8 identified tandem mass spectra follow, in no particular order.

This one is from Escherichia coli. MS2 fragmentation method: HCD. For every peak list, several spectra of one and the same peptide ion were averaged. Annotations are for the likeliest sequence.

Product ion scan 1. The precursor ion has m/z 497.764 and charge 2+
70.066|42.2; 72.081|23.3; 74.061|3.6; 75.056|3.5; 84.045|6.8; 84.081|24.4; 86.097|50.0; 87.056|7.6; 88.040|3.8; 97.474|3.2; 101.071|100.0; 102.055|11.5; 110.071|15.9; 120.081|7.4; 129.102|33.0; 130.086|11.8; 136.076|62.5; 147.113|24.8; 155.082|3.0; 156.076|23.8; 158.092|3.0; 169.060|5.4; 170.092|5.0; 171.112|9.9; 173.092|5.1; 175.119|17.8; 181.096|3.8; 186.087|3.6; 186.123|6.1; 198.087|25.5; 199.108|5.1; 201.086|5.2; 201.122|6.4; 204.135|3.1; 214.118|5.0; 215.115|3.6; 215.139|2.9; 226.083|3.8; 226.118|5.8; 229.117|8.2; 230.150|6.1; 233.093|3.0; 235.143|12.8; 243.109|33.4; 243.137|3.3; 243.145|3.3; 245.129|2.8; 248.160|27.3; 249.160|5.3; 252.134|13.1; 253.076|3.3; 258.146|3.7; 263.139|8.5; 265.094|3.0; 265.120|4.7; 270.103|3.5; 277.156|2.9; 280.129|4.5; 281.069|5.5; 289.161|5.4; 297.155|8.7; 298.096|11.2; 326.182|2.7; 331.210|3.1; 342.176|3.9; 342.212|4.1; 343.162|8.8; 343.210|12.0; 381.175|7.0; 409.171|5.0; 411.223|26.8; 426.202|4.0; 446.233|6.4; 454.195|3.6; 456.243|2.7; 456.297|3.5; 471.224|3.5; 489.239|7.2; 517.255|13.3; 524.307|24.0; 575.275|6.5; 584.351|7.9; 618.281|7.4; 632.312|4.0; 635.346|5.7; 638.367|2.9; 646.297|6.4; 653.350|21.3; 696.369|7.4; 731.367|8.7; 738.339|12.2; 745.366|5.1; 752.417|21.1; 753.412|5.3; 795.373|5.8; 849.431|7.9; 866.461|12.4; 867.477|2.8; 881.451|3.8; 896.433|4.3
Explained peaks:
147.113 y1+
248.160 y2+
411.223 y3+
524.307 y4+
653.350 y5+
752.417 y6+
866.461 y7+
243.109 b2+
342.176 b3+
471.224 b4+
129.102 y1-H2O+
130.086 y1-NH3+
230.150 y2-H2O+
849.431 y7-NH3+
226.083 b2-NH3+
454.195 b4-NH3+
101.071 a1+
215.115 a2+
186.123 internal-NV-CO
201.122 internal-VE-CO
214.118 internal-NV
215.139 internal-EI-CO
229.117 internal-VE
243.137 internal-EI
249.160 internal-IY-CO
265.120 internal-YT
277.156 internal-IY
343.162 internal-NVE
456.243 internal-NVEI
72.081 imm. V
74.061 imm. T
84.045 imm. E-H2O
84.081 imm. K-NH3
86.097 imm. L/I
87.056 imm. N
102.055 imm. E
136.076 imm. Y
753.412 y6+ 13C
867.477 y7+ 13C
Rank 1: (cam)-ANVEIYTK
Est. probability: 99%
Cleavages seen: 7 of 7

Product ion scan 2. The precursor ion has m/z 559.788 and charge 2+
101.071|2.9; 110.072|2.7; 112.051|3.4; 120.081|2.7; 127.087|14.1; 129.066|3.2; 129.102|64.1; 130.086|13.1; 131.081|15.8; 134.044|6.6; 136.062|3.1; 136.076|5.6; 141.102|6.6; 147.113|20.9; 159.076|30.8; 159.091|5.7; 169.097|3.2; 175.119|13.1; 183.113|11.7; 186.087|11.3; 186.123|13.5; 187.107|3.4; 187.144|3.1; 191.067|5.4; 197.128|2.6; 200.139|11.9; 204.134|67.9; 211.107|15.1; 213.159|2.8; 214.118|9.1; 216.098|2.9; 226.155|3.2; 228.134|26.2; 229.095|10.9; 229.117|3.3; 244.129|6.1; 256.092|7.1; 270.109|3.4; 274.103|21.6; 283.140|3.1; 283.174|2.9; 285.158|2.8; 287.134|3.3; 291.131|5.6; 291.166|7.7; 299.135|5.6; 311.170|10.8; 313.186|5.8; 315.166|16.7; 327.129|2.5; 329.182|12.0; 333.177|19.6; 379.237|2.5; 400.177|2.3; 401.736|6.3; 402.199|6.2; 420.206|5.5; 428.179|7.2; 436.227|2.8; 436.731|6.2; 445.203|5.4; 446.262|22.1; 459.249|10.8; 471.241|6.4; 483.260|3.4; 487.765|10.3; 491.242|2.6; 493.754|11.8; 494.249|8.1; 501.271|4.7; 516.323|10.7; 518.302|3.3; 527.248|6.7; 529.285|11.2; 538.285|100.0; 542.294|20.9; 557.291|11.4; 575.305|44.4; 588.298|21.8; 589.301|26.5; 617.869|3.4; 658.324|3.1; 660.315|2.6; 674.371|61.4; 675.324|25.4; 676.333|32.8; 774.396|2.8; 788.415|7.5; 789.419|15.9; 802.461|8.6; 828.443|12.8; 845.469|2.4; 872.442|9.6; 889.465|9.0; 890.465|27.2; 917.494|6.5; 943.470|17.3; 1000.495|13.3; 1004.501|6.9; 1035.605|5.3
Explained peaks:
147.113 y1+
204.134 y2+
333.177 y3+
446.262 y4+
575.305 y5+
674.371 y6+
802.461 y7+
401.736 y7++
917.494 y8+
459.249 y8++
487.765 y9++
445.203 b4+
129.102 y1-H2O+
130.086 y1-NH3+
186.123 y2-H2O+
187.107 y2-NH3+
315.166 y3-H2O+
557.291 y5-H2O+
428.179 b4-NH3+
527.248 b5-NH3+
471.241 internal-VELE
Rank 1: (carb)-TGDKVELEGK
Est. probability: 85%
Not ruled out: TGDK(carb)VELEGK, 10%
Cleavages seen: 9 of 9

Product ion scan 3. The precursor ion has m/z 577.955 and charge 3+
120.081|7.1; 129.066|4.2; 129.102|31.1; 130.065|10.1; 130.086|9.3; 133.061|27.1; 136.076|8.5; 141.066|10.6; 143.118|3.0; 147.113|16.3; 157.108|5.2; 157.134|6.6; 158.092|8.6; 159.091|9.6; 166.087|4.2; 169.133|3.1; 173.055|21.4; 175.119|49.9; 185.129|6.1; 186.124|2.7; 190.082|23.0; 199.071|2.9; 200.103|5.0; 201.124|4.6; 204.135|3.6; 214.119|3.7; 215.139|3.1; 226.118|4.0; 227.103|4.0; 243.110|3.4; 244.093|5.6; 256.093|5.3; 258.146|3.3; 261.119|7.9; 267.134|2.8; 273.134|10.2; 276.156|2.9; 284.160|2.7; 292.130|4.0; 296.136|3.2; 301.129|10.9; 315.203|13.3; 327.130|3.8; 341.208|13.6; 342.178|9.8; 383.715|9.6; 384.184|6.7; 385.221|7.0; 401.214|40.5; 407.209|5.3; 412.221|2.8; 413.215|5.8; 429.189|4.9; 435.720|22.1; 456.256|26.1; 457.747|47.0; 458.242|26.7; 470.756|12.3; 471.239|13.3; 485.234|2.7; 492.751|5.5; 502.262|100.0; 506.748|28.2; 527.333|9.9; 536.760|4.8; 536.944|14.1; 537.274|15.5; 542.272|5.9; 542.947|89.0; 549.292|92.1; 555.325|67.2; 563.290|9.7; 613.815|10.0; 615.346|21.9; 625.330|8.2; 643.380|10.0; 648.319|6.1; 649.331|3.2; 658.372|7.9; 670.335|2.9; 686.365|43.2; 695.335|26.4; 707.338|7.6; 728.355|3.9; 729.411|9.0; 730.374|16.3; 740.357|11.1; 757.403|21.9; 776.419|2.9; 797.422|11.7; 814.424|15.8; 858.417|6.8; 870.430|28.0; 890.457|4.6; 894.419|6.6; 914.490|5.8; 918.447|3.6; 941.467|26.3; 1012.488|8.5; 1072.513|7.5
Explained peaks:
175.119 y1+
401.214 y3+
502.262 y4+
615.346 y5+
730.374 y6+
385.221 b3+
456.256 b4+
555.325 b5+
686.365 b6+
757.403 b7+
814.424 b8+
157.108 y1-H2O+
158.092 y1-NH3+
384.184 y3-NH3+
485.234 y4-NH3+
120.081 b2-NH3++
527.333 a5+
658.372 a6+
729.411 a7+
Rank 1: RVEAVMAGM(cam)DITPER
Est. probability: 99%
Cleavages seen: 11 of 14

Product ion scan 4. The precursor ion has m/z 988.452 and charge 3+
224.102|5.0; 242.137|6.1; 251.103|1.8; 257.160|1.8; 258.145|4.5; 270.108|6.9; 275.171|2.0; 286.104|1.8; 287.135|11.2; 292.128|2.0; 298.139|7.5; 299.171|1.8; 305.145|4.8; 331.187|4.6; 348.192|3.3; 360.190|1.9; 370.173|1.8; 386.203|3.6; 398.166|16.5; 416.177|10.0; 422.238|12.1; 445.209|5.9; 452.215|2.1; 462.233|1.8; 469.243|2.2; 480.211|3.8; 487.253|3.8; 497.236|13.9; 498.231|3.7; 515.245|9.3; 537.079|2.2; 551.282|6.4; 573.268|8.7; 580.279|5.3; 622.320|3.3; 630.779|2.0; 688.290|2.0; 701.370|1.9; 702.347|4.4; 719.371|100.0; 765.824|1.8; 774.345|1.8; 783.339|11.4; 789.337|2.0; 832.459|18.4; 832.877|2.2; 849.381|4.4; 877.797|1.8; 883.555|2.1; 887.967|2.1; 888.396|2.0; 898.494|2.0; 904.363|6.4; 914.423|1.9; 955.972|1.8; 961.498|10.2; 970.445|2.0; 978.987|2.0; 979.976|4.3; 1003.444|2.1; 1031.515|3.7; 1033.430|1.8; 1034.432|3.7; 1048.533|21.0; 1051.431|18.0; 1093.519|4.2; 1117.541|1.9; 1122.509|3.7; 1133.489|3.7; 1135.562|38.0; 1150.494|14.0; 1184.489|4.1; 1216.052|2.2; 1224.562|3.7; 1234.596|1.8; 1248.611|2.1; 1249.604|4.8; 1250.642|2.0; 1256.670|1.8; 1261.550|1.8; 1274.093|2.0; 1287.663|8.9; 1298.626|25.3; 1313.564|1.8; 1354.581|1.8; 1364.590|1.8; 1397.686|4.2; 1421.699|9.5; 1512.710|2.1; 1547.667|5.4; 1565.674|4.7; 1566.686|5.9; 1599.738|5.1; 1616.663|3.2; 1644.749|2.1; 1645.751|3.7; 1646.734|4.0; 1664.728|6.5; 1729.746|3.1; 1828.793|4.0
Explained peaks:
275.171 y2+
422.238 y3+
551.282 y4+
622.320 y5+
719.371 y6+
360.190 y6++
832.459 y7+
961.498 y8+
1048.533 y9+
1135.562 y10+
1298.626 y11+
1397.686 y12+
1512.710 y13+
1599.738 y14+
416.177 b4+
515.245 b5+
1364.590 b12+
1828.793 b16+
257.160 y2-H2O+
258.145 y2-NH3+
701.370 y6-H2O+
702.347 y6-NH3+
1031.515 y9-NH3+
1117.541 y10-H2O+
1216.052 y21-H2O++
270.108 b3-H2O+
398.166 b4-H2O+
497.236 b5-H2O+
487.253 a5+
251.103 internal-YS
287.135 internal-SAQ
298.139 internal-PAE
299.171 internal-AQV
386.203 internal-SAQV
445.209 internal-PAEF
573.268 internal-PAEFQ
498.231 b5-H2O+ 13C
Rank 1: ESAQVFDTK(cm)GNESDVYSSEIPAEFQK
Est. probability: 99%
Cleavages seen: 15 of 25

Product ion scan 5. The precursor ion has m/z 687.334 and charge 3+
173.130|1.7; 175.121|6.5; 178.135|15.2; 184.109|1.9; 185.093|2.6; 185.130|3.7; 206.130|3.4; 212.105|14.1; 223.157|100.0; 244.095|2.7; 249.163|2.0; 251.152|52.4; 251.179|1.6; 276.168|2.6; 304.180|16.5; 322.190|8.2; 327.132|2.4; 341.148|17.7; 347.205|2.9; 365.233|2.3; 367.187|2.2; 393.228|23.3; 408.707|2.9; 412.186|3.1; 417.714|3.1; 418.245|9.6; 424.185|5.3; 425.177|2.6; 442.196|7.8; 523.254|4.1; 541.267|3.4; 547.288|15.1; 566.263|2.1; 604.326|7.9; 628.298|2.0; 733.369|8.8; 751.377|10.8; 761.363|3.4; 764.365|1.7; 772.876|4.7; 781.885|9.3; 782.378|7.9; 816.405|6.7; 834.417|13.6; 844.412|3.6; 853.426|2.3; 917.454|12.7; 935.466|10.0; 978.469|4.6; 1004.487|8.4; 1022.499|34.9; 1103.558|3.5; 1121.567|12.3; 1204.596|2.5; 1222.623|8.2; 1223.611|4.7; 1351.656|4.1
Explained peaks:
175.121 y1+
276.168 y2+
347.205 y3+
418.245 y4+
547.288 y5+
751.377 y7+
251.152 b2+
322.190 b3+
393.228 b4+
604.326 b6+
733.369 b7+
367.187 b7++
834.417 b8+
417.714 b8++
1121.567 b11+
304.180 b3-H2O+
816.405 b8-H2O+
408.707 b8-H2O++
1103.558 b11-H2O+
223.157 a2+
365.233 a4+
184.109 internal-PN-CO
185.130 internal-IA
212.105 internal-PN
244.095 internal-NE
341.148 internal-PNE
412.186 internal-APNE
442.196 internal-PNET
541.267 internal-PNETV
628.298 internal-PNETVS
Rank 1: HIAAPNETVSTM(cam)GFEAATR
Est. probability: 99%
Cleavages seen: 13 of 18

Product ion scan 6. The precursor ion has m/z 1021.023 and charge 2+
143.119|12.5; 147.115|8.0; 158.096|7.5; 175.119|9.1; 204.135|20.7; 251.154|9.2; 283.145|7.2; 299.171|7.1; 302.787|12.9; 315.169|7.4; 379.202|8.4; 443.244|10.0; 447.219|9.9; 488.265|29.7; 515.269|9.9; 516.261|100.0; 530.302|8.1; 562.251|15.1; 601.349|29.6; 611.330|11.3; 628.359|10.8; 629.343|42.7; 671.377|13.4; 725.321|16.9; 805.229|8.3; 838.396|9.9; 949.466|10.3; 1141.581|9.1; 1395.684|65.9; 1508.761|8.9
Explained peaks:
147.115 y1+
204.135 y2+
447.219 y4+
562.251 y5+
725.321 y6+
838.396 y7+
1395.684 y12+
1508.761 y13+
315.169 y3-H2O+
515.269 b4-H2O+
516.261 b4-NH3+
628.359 b5-H2O+
629.343 b5-NH3+
671.377 internal-PFAIEL
Rank 1: QPLH(cam)IPFAIELYDNEGK
Est. probability: 85%
Not ruled out: (cam)-QPLHIPFAIELYDNEGK, 15%
Cleavages seen: 8 of 16

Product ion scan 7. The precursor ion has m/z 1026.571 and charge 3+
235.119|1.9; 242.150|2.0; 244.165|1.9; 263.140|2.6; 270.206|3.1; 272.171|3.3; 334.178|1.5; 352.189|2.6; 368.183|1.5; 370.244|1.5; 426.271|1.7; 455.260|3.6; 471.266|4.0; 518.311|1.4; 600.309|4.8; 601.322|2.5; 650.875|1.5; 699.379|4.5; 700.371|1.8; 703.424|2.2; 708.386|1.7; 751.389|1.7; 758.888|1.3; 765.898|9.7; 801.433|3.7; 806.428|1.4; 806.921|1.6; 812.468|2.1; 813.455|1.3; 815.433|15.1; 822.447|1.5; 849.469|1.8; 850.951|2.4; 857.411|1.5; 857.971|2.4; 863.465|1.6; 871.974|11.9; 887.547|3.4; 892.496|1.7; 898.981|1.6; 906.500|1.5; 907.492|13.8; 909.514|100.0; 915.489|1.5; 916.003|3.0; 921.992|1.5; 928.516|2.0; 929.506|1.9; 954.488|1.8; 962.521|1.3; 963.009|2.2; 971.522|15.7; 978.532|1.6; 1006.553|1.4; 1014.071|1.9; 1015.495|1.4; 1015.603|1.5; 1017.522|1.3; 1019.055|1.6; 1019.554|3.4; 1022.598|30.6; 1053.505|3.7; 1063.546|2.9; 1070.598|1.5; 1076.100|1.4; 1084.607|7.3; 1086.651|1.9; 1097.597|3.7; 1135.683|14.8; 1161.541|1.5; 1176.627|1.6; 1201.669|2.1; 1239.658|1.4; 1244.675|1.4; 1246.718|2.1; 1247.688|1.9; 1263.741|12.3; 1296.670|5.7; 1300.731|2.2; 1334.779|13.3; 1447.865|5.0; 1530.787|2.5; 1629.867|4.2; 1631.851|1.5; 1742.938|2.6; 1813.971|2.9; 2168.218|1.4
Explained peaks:
272.171 y2+
471.266 y4+
600.309 y5+
699.379 y6+
812.468 y7+
909.514 y8+
455.260 y8++
1022.598 y9+
1135.683 y10+
370.244 b3+
703.424 b6+
887.547 b8+
1015.603 b9+
1201.669 b11+
1300.731 b12+
650.875 b12++
708.386 b13++
1530.787 b14+
765.898 b14++
1629.867 b15+
815.433 b15++
1742.938 b16+
871.974 b16++
1813.971 b17+
907.492 b17++
892.496 y8-NH3+
1246.718 y11-H2O+
1247.688 y11-NH3+
806.428 b15-H2O++
806.921 b15-NH3++
863.465 b16-NH3++
898.981 b17-NH3++
963.009 b18-H2O++
1019.554 b19-H2O++
1076.100 b20-H2O++
235.119 internal-PH
242.150 internal-IQ
518.311 internal-PHVAI
601.322 y5+ 13C
700.371 y6+ 13C
Rank 1: IKQPHVAIQADVDDVLAQ(deam)LIPLVEAQPR
Est. probability: 99%
Cleavages seen: 19 of 27

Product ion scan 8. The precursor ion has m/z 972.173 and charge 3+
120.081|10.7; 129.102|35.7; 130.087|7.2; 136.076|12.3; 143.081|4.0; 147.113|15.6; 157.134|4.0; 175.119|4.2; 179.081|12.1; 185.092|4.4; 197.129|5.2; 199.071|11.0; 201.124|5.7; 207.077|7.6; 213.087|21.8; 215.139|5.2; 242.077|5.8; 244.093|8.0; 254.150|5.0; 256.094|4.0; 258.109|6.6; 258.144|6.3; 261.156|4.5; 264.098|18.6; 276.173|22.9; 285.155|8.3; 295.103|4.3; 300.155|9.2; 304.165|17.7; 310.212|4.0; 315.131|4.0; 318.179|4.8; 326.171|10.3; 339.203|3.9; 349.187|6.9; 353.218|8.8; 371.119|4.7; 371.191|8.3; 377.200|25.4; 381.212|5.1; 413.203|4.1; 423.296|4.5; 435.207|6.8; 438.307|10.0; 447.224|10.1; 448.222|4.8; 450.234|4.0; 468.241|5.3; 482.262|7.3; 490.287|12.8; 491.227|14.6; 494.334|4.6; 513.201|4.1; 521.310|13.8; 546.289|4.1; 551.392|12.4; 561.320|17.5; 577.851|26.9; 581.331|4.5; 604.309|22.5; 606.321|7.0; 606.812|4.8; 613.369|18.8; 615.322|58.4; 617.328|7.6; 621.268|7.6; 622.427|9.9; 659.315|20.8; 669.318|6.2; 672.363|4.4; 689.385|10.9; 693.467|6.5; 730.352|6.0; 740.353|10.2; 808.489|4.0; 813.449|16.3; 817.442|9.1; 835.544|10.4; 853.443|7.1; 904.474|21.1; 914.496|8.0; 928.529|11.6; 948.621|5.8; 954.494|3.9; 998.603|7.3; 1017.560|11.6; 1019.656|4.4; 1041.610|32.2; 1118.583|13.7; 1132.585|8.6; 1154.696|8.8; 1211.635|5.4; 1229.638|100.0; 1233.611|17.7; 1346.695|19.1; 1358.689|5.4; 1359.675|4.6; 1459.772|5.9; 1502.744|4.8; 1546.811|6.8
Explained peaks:
147.113 y1+
377.200 y3+
490.287 y4+
689.385 y6+
817.442 y7+
904.474 y8+
1017.560 y9+
1132.585 y10+
1229.638 y11+
615.322 y11++
1358.689 y12+
1502.744 y14+
448.222 b4+
129.102 y1-H2O+
130.087 y1-NH3+
258.144 y2-H2O+
672.363 y6-NH3+
1211.635 y11-H2O+
606.321 y11-H2O++
606.812 y11-NH3++
244.093 internal-ADG
258.109 internal-AAD
285.155 internal-GLN
310.212 internal-PVI
315.131 internal-AADG
326.171 internal-PDL
371.191 internal-LAAD
413.203 internal-PDLS
423.296 internal-PVIL
494.334 internal-PVILA
669.318 internal-PDLSQQ
136.076 imm. Y
1359.675 y12+ 13C
Rank 1: YGLNIK(co2)PVILAADGSEPDLSQQALTEK
Est. probability: 99%
Cleavages seen: 12 of 26